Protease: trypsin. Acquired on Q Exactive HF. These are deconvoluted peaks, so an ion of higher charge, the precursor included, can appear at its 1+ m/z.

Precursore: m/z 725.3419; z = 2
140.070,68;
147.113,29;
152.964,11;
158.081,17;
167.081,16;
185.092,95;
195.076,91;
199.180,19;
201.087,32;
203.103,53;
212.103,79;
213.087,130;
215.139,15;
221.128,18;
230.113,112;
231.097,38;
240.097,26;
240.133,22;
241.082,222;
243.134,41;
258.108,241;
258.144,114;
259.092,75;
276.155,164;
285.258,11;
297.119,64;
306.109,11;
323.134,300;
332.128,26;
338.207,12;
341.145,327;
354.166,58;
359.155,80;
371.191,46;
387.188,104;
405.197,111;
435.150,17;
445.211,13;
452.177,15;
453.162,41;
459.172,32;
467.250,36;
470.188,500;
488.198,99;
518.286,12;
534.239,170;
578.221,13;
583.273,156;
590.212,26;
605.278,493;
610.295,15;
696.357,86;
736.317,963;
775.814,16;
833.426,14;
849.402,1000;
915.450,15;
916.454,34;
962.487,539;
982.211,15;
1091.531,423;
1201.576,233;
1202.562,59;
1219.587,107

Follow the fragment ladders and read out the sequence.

The 2+ precursor at m/z 725.3419 corresponds to a neutral mass of 1448.669 Da.

y ions, from the C-terminus, starting at water plus a proton (19.018):
y1 147.113: +128.095 = K
y2 276.155: +129.042 = E
y3 405.197: +129.042 = E
y4 534.239: +129.042 = E
y5 605.278: +71.039 = A
y6 736.317: +131.039 = M
y7 849.402: +113.085 = L/I
y8 962.487: +113.085 = L/I
y9 1091.531: +129.044 = E
y10 1219.587: +128.056 = Q
Remaining mass between the last y ion and MH+: 230.09 = a gap that could be E + T, or M + V

We read the b series from the N-terminus, starting from a proton (1.007):
b2 231.097: +230.090 = a gap that could be E + T, or M + V
b3 359.155: +128.058 = Q
b4 488.198: +129.043 = E

That gives {230.090}QELLMAEEEK; these steps do not settle the rest. Leu and Ile weigh the same, so both are written L.

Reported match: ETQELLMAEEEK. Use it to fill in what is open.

- ET: calculated 230.090, observed 230.090
The peptide's calculated mass is 1448.670 Da.

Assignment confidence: firm
What each peak is: 147.11 (y1); 276.16 (y2); 405.20 (y3); 534.24 (y4); 605.28 (y5); 736.32 (y6); 849.40 (y7); 962.49 (y8); 1091.53 (y9); 1219.59 (y10); 610.30 (y10(2+)); 231.10 (b2); 359.16 (b3); 488.20 (b4); 258.14 (y2-H2O); 387.19 (y3-H2O); 1201.58 (y10-H2O); 1202.56 (y10-NH3); 213.09 (b2-H2O); 341.15 (b3-H2O); 470.19 (b4-H2O); 583.27 (b5-H2O); 696.36 (b6-H2O); 203.10 (a2); 201.09 (internal-AE); 212.10 (internal-TQ-H2O); 215.14 (internal-EL-CO); 230.11 (internal-TQ); 240.10 (internal-QE-H2O); 241.08 (internal-EE-H2O); 243.13 (internal-EL); 258.11 (internal-QE); 259.09 (internal-EE); 332.13 (internal-MAE); 371.19 (internal-QEL); 445.21 (internal-LMAE); 459.17 (internal-AEEE)